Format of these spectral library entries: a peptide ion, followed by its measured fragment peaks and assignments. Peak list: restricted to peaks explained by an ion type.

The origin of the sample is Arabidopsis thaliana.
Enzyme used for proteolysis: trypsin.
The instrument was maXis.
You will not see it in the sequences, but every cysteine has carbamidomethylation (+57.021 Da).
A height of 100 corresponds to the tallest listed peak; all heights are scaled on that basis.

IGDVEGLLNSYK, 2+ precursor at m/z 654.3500
258.145 78 <a3>;
272.123 14 <internal GDV>;
286.140 54 <b3>;
300.155 14 <internal EGL>;
310.174 15 <y2>;
379.200 41 <y3-18>;
397.207 19 <y3>;
428.248 10 <internal LLNS>;
511.252 41 <y4>;
624.333 29 <y5>;
737.413 15 <y6>;
794.442 100 <y7>;
906.462 20 <y8-17>;
923.482 63 <y8>;
1022.552 22 <y9>;
1137.581 27 <y10>;
1176.583 10 <y11-18>;
1194.598 63 <y11>
Match probability: 90%

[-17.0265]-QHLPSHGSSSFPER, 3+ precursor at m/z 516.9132
221.102 19 <a2>;
249.098 100 <b2>;
342.168 14 <b6^2>;
362.181 39 <b3>;
384.186 22 <y3-17>;
401.215 17 <y3>;
502.234 45 <y9^2>;
548.285 19 <y4>;
594.279 18 <y11^2>;
635.314 10 <y5>;
722.342 9 <y6>;
809.379 36 <y7>;
866.397 53 <y8>
Match probability: 99%